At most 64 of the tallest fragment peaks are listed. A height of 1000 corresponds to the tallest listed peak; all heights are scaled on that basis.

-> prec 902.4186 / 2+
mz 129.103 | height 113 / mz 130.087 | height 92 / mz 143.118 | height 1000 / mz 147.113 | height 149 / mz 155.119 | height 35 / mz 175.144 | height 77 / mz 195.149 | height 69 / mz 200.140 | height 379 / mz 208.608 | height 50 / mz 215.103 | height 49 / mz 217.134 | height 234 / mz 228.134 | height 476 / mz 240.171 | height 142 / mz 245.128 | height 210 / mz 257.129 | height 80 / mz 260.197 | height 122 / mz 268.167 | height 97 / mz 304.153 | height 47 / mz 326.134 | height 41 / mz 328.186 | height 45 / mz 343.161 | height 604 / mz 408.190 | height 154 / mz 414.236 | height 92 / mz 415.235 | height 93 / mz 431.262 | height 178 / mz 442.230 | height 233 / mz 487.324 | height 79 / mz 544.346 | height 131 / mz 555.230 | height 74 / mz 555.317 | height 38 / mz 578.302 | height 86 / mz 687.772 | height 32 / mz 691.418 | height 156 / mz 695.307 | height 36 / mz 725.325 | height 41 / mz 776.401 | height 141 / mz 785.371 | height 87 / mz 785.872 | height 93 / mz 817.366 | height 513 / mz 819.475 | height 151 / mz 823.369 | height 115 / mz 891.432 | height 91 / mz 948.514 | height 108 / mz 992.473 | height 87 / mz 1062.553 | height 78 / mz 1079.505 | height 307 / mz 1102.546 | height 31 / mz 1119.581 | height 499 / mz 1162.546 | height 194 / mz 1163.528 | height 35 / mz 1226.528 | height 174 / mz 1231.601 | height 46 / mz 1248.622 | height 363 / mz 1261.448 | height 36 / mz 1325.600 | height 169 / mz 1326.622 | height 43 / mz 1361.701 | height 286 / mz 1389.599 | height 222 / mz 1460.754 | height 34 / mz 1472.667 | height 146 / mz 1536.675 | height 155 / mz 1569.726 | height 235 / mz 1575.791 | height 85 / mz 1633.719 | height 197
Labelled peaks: y1 +K at 147.113; y2 +L at 260.197; y4 +NL at 487.324; y6 +C(+57.02)E at 776.401; y7 +D at 891.432; y8 +T at 992.473; y9 +S at 1079.505; y10 +M(+15.99) at 1226.528; y11 +Y at 1389.599; y11++ at 695.307; y12 +F at 1536.675; y13 +P at 1633.719; y13++ at 817.366; b2 +(+57.02)-IP at 268.167; b3 +F at 415.235; b4 +Y at 578.302; b5 +M(+15.99) at 725.325; y1-H2O at 129.103; y1-NH3 at 130.087; y10-CH4SO at 1162.546; y11-CH4SO at 1325.600; y12-CH4SO at 1472.667; y13-CH4SO at 1569.726; y13-CH4SO++ at 785.371; a1 at 143.118; a2 at 240.171; int(PFY) at 408.190; int(PFYM(+15.99)) at 555.230; y13-CH4SO++ 13C at 785.872
Peptide matches:
#1 (+57.02)-IPFYM(+15.99)STDC(+57.02)ENLLK (prob. 85%)
Formula: C79H122N18O26S2
Bonds covered: 11 of 13
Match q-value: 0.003

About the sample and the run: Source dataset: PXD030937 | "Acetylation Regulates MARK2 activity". Taxonomy: Homo sapiens. Sample conditions: strain: 293A; material: immunopurified MARK2 gel band from transfected cells; genotype: MARK2-K82R (kinase inactive) overexpression. Protease used: trypsin. These are HCD spectra acquired on Q Exactive HF.